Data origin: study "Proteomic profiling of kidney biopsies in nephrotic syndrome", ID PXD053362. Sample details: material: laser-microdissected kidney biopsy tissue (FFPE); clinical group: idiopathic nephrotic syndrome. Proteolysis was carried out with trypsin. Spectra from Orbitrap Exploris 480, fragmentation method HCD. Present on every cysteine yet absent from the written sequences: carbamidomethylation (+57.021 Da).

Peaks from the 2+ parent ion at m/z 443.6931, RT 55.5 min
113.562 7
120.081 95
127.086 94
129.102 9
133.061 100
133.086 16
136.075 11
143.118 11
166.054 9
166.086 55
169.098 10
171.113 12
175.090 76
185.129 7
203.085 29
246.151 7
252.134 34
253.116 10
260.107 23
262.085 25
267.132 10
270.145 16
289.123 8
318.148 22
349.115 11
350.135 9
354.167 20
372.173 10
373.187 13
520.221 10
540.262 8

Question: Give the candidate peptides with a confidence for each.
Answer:
  AMGIM[Oxidation]NSF | high, 99%

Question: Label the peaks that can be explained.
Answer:
120.08  F immonium
143.12  internal GI-CO
166.09  y1
171.11  internal GI
175.09  a2
203.09  b2
253.12  y2
260.11  b3
262.09  internal M[Oxidation]N
318.15  internal GIM[Oxidation]
349.12  internal M[Oxidation]NS
350.14  y3-NH3
373.19  b4
520.22  b5

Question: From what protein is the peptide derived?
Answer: Histone H2B type 3-B (H2BC26, Q8N257), residues 59 to 66; the same sequence is also encoded elsewhere (other genes: 15).

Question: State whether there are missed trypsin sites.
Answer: No.

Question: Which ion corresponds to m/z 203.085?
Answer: m/z: 203.085 | Ion: b2 | Description: the first 2 residues (AM), charge 1+

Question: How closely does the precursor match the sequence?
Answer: The theoretical value, m/z 443.6935, yields a relative error of -0.9 ppm.